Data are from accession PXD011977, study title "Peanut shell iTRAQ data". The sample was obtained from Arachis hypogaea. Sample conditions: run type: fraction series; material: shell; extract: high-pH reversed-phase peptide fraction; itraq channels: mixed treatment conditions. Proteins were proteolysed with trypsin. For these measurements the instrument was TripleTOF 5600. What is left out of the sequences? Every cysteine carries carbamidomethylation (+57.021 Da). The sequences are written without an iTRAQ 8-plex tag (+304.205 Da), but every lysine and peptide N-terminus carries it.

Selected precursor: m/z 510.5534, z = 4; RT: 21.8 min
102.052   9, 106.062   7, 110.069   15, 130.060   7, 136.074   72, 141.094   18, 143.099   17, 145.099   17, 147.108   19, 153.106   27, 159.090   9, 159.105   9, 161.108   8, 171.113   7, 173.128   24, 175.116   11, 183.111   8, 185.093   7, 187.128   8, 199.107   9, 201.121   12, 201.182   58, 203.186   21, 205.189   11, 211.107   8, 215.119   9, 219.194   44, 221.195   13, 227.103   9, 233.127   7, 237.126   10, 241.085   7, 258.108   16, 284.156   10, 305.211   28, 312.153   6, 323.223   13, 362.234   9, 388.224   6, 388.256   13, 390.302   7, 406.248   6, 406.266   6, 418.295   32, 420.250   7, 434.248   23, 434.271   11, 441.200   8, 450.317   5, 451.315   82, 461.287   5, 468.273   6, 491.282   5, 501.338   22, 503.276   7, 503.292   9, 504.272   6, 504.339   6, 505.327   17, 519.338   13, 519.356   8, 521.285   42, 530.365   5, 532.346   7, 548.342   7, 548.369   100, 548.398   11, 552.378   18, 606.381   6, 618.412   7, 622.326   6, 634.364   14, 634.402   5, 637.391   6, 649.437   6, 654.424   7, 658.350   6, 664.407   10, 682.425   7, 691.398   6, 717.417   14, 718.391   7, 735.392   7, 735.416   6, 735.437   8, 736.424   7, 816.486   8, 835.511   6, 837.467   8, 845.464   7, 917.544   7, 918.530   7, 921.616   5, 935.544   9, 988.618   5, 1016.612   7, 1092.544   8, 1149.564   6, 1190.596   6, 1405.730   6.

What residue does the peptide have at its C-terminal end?
K, that is, lysine.

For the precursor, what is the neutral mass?
(m/z − 1.00728) × 4 = 2038.184 Da.

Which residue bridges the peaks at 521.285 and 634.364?
For a gap of 113.079, the match is leucine or isoleucine (L/I), with residue mass 113.084.

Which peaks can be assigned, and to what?
548.369: y2 | 451.315: y1 | 521.285: b2 | 305.211: whole tag | 434.248: b1 | 634.364: b3 | 717.417: b4-H2O | 935.544: b6 | 503.292: y6++ | 816.486: b5-H2O | 503.276: b2-H2O | 735.416: b4 | 406.266: a1 | 606.381: a3

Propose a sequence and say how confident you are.
ESITVTVQEVTPK (confidence 99%)

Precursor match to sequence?
From the calculated m/z, 510.5516, an error of +3.6 ppm follows.

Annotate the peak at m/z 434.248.
The identity of the m/z 434.248 peak is b1: the first residue (E), charge 1+.

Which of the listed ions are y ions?
y1, y2 and y6.

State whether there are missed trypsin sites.
Count: 0.